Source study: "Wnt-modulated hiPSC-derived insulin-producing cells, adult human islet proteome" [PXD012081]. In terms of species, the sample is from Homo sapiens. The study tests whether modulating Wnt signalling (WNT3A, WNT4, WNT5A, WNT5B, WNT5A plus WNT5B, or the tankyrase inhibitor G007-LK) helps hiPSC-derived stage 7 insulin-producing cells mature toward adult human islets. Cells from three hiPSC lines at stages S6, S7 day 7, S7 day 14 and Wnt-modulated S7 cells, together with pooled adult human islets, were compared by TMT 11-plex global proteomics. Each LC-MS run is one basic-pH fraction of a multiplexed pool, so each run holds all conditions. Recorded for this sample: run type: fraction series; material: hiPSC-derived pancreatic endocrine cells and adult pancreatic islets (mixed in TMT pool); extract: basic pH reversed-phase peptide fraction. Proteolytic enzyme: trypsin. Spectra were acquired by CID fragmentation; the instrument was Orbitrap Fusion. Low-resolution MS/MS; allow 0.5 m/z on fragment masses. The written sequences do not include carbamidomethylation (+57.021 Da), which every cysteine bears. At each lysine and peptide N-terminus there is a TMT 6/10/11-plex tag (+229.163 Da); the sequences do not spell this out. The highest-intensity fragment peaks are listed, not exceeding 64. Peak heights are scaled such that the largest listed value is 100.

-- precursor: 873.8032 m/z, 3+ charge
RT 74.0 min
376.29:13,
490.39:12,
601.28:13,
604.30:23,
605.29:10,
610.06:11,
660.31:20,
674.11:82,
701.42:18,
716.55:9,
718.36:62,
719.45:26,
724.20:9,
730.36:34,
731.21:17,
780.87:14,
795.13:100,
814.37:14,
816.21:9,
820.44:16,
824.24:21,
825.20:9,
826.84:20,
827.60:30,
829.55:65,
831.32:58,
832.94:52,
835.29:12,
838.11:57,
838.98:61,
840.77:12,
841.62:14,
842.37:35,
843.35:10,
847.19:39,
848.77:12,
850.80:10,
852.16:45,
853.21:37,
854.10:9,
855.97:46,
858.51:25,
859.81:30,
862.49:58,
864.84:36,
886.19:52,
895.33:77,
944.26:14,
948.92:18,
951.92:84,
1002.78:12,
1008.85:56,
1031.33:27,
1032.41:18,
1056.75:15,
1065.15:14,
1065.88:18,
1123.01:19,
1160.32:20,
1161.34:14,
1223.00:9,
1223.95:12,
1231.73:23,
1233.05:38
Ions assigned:
mz,ion
376.29,y1
490.39,y2
604.30,y3
718.36,y4
1031.33,y7
701.42,y10 2+
1065.15,y17 2+
610.06,b9 2+
674.11,b10 2+
730.36,b11 2+
795.13,b12 2+
838.11,b13 2+
951.92,b15 2+
1008.85,b16 2+
1065.88,b17 2+
814.37,y5-NH3 or b5-NH3
831.32,y5 or b5
895.33,y14 2+ or b14 2+
605.29,y3 M+1
719.45,y4 M+1
1032.41,y7 M+1
Likeliest peptide: TCRPSTQSAQIESLLNNNK (0.99)
Modifications: only the fixed ones; Molecular formula: C103[13C]8H189N31[15N]2O37S; Mass error: +1.0 ppm; Intensity explained: 44%; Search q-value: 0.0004; Protein match: Alpha-1,6-mannosyl-glycoprotein 2-beta-N-acetylglucosaminyltransferase (MGAT2, Q10469); Protein positions: 385-403; Order not fixed by the main ion series: T1-C2, R3-A9